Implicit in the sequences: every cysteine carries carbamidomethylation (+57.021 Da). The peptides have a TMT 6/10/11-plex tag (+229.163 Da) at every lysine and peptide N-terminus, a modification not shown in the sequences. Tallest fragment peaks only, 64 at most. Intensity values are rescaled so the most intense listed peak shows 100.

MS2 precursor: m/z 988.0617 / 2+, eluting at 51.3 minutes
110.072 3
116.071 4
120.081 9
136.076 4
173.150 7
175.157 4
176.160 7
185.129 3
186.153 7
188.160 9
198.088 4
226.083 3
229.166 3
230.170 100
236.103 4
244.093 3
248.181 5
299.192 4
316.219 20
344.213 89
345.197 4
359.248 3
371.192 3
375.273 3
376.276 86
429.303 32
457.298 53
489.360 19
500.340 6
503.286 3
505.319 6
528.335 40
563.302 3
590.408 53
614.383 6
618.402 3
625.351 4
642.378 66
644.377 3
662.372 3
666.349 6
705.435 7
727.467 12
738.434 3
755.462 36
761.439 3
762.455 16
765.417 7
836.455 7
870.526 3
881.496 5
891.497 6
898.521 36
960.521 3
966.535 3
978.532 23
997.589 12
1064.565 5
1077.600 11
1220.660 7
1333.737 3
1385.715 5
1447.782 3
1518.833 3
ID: NLANLE(+14.02)VSEGDTIK
Probability: 90%
Could also be: none
Modifications: methylation on E6; Chemical formula: C80[13C]8H149N19[15N]2O29; Share of listed intensity explained: 85%; Backbone bonds with an ion: 13 of 13; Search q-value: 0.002; Source protein: Titin (Ttn, A2ASS6); Residues: 14257-14270; Organism: Mus musculus
Peaks accounted for:
185.129 → LA internal
230.170 → intact tag
316.219 → a1
344.213 → b1
359.248 → y1-NH3
371.192 → NLE(+14.02) internal
376.276 → y1
429.303 → a2
457.298 → b2
489.360 → y2
500.340 → a3
528.335 → b3
590.408 → y3
614.383 → a4
625.351 → b4-NH3
642.378 → b4
705.435 → y4
727.467 → a5
738.434 → b5-NH3
755.462 → b5
762.455 → y5
870.526 → a6
881.496 → b6-NH3
891.497 → y6
898.521 → b6
960.521 → y7-H2O
978.532 → y7
997.589 → b7
1077.600 → y8
1220.660 → y9
1333.737 → y10
1385.715 → b11
1447.782 → y11
1518.833 → y12

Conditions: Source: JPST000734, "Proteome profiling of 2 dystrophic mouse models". The specimen is from Mus musculus. Sample conditions: strain: C57BL/6 background; material: tibialis anterior muscle; health: mixed: healthy and Duchenne muscular dystrophy models; time: 16 weeks of age; multiplexed genotypes: wild type, mdx, mdx52 (3 mice each); fraction: IEF fraction 46. Protein digestion was performed with trypsin. Which instrument and fragmentation? Q Exactive and HCD.